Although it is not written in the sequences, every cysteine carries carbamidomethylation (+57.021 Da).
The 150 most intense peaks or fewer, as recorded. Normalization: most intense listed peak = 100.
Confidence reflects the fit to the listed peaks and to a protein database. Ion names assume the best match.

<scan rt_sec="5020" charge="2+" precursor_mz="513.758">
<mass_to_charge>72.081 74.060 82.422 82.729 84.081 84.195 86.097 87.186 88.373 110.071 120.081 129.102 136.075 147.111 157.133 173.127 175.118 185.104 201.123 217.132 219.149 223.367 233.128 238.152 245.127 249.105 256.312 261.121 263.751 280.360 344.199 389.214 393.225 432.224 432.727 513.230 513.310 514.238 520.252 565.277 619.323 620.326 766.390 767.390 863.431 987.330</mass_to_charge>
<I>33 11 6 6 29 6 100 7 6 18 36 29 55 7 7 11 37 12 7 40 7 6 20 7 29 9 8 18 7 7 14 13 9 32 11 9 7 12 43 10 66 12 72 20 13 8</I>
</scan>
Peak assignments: imm V (72.081), imm F (120.081), imm Y (136.075), y1 (175.118), internal-PF-CO (217.132), a2 (233.128), internal-PF (245.127), b2 (261.121), y3 (389.214), y7^2 (432.224), y7^2 isotope (432.727), y4 (520.252), y5 (619.323), y5 isotope (620.326), y6 (766.390), y6 isotope (767.390), y7 (863.431)
Proposed sequence: YPFVMVDR
ID confidence: 99%
Theoretical neutral mass: 1025.5004 Da
Protein: (3R)-hydroxymyristoyl-ACP dehydratase (fabZ, A0ABM5LTM0)
Residues: 17-24
Neutral mass: 1025.501 Da

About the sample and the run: The sample was sourced from Bacillus atrophaeus ATCC 9372. Conditions of this sample: strain: ATCC 9372; material: spores; extract: SDS-PAGE single band, trypsin digest. enzyme=trypsin. MS used: Q Exactive HF.